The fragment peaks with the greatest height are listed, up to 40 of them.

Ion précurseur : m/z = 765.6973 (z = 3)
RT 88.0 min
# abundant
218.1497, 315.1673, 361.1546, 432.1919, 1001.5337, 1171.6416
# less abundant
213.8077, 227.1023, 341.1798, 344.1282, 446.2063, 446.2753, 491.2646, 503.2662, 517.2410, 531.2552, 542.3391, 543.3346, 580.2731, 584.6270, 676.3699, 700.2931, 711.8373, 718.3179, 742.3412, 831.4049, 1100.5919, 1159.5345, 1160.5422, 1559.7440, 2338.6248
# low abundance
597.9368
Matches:
1. NK(lac)MASNIFGTPEENQASWAK, 40%
Neutral mass: 2294.070 Da
Marked peaks: y2 at 218.15 | y4 at 491.26 | y10 at 1159.53 | y10++ at 580.27 | b2 at 315.17 | b3 at 446.21 | b4 at 517.24 | b6 at 718.32 | b7 at 831.40 | y14-H2O at 1559.74 | y10 iso1 at 1160.54

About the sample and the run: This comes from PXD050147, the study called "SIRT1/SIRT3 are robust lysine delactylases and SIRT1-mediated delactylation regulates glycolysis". Species sampled: Homo sapiens. HepG2 cell lysates were digested in solution with trypsin. Peptides were enriched with pan anti-Kla or pan anti-Kac antibody beads in NETN buffer, eluted with 0.1% TFA, and analysed label-free on a Q Exactive HF. Sample conditions: strain: HepG2; material: cells; health: hepatoblastoma; genotype: SIRT1 knockout; extract: lysine lactylation peptide enrichment (pan anti-Kla). Protein digestion was performed with trypsin. Instrument = Q Exactive HF; fragmentation = HCD.